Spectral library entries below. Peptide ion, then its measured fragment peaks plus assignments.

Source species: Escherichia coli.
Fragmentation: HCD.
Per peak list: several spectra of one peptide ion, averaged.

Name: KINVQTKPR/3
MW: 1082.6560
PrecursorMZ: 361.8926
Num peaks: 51
84.045 208 imm(Q-NH3)
84.076 41
84.081 999 imm(K-NH3)
85.065 32
86.097 431 imm(L/I)
88.040 34
97.266 50
101.071 81 imm(Q)
102.055 45
104.053 44
107.049 48
110.071 224
112.087 59 imm(R-NH3)
115.087 58
116.071 30
120.081 55
129.102 608
130.086 102
136.075 60
143.117 99
147.113 152
157.097 56
158.092 49 y1-NH3+
171.112 56
174.055 53
175.086 40
175.119 367 y1+
185.091 37
186.123 106
187.071 50
187.107 55
197.164 70
201.066 40
214.118 48
230.149 35
253.165 91
270.192 37
272.171 267 y2+
274.187 43
323.207 41
339.202 60 b3-NH3+
344.193 75
356.218 64
400.266 59 y3+
421.744 61 y7++
455.296 48 b4+
478.287 70 y8++
479.306 39
490.224 83
501.314 182 y4+
629.372 98 y5+
Assignment confidence: confident, 99%

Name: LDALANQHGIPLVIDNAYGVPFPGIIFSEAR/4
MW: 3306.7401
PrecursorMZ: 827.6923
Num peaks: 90
227.175 128
229.118 244 b2+
233.165 101
242.149 59
243.134 74
245.077 128
246.156 72 y2+
247.143 87
254.149 135 int. GVP
256.165 360 int. ALA
274.187 79
300.155 254 b3+
302.150 141 int. FPG
310.212 107 int. PLV
327.239 94
337.150 83
339.202 264
342.203 100
343.200 89
355.234 113
358.161 84
371.193 101 int. DALA
373.186 98
385.206 88
402.244 83
413.239 89 b4+
432.244 146
439.233 111
452.288 166
458.223 132
462.230 79 y4+
473.284 384
484.278 162 b5+
495.273 316 y9++
537.291 372
537.792 432
552.313 122
553.299 138
563.319 90
565.373 121
571.307 147
588.311 346
609.298 226 y5+
652.345 130
661.837 418
678.455 67
687.405 299
701.395 342
713.383 432
722.382 202 y6+
723.397 150 y6+ 13C
742.865 145
758.442 275
772.430 229
780.423 107
793.479 133
822.467 204
829.453 734
871.526 259
878.472 174 b17++
892.480 138 y8+
895.453 143
922.516 109
935.555 172
936.555 183
939.454 116
970.595 331
976.521 357
988.503 116
989.540 609 y9+
1010.480 212
1011.501 144
1033.543 400 b10+
1049.638 118
1073.575 901
1074.577 999
1083.680 330
1111.526 662
1202.607 123
1203.619 184
1213.556 121
1224.607 170
1233.664 890 y11+
1243.664 99
1317.644 210
1318.647 273
1321.663 377
1430.714 115
1431.723 157
1544.797 95
Assignment confidence: confident, 99%

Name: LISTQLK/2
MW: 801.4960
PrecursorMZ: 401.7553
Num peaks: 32
120.081 285
129.066 70
129.102 172 y1-H2O+
130.087 75 y1-NH3+
147.113 113 y1+
157.133 54
158.092 90
171.077 110
173.129 54
175.119 660
197.129 53
199.181 999 a2+
227.175 159 b2+
230.114 68 int. TQ
242.150 60 int. QL
260.197 187 y2+
271.176 104
299.136 180 int. STQ-H2O
317.145 194 int. STQ
367.207 48
370.245 90 y3-H2O+
371.230 117 y3-NH3+
384.235 56
385.219 74
388.255 53 y3+
412.220 58
460.287 249
489.303 68 y4+
558.325 75 y5-H2O+
561.336 330
576.335 910 y5+
689.423 163 y6+
Assignment confidence: confident, 99%

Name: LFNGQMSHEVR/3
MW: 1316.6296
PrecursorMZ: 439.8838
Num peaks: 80
101.071 104 imm(Q)
102.055 36 imm(E)
104.053 67 imm(M)
110.072 213 imm(H)
112.087 32 imm(R-NH3)
115.087 31
116.071 34
120.081 999 imm(F)
127.050 25
127.087 28
129.066 27
129.102 206
130.086 120
136.076 121
141.066 26
143.081 19
143.118 41
144.077 32 int. NG-CO
147.113 185
155.045 15
157.097 34
157.134 55
158.092 50 y1-NH3+
166.061 25
169.061 33
169.133 53
171.113 80
172.072 87 int. NG
175.087 17
175.119 320 y1+
183.113 68
185.165 35
186.087 89 int. GQ
187.144 83
189.098 42
197.128 44
215.139 53
217.097 51
225.098 19 int. SH
226.119 27
229.118 84 int. EV
233.165 413 a2+
234.124 25 int. FN-CO
244.165 75
245.092 36
251.150 67
258.145 62
261.160 58 b2+
262.118 60 int. FN
265.093 22
266.077 51
267.109 21 int. HE
270.648 38 y4++
274.187 221 y2+
283.104 76
300.130 106 int. NGQ
314.164 36 y5++
319.140 49 int. FNG
379.684 30 y6++
403.230 94 y3+
430.172 23
434.708 32 y7-H2O++
435.201 67 y7-NH3++
468.704 19
472.224 80 y8++
477.216 37
511.728 29
512.221 47
520.733 58 y9-NH3++
529.246 67 y9++
540.289 153 y4+
594.267 24 y10-NH3++
602.781 26 y10++
609.311 21 y5-H2O+
627.321 316 y5+
758.361 306 y6+
765.388 192
768.347 39
886.420 45 y7+
943.440 99 y8+
Assignment confidence: confident, 99%

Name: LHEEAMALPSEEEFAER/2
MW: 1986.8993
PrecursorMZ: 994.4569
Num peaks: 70
141.957 16
156.518 11
166.061 102
175.119 73 y1+
178.134 25
193.089 14
193.201 10
207.160 11
223.155 88 a2+
234.124 123
249.098 10 int. HE-H2O
251.150 483 b2+
266.125 18
267.108 52 int. HE
304.161 19 y2+
330.129 22 int. EEA
362.182 22 b3-H2O+
375.199 23 y3+
378.140 19 int. HEE-H2O
380.192 231 b3+
396.151 36 int. HEE
424.146 30
467.188 45 int. HEEA
481.240 21 a4+
491.225 14 b4-H2O+
495.183 25
509.235 128 b4+
522.269 46 y4+
532.206 13
552.278 42 a5+
562.262 19 b5-H2O+
580.273 211 b5+
598.228 33
635.314 38
645.291 14
651.311 60 y5+
653.308 11
669.265 50
683.318 27 a6+
693.305 12 b6-H2O+
711.312 180 b6+
737.328 11
754.354 57 a7+
764.361 24
766.391 12
773.398 15
780.350 42 y6+
782.349 381 b7+
824.396 14
850.413 13
867.439 48 a8+
877.424 18 b8-H2O+
895.433 268 b8+
909.394 14 y7+
937.914 77 y16++
976.938 20
985.450 23 precursor-H2O++
996.425 37 y8+
1075.467 22 y9-H2O+
1076.457 28 y9-NH3+
1093.479 999 y9+
1188.554 10 y10-H2O+
1206.563 286 y10+
1277.600 310 y11+
1408.641 219 y12+
1479.678 164 y13+
1590.711 17 y14-H2O+
1608.722 156 y14+
1719.755 34 y15-H2O+
1737.765 287 y15+
Assignment confidence: confident, 99%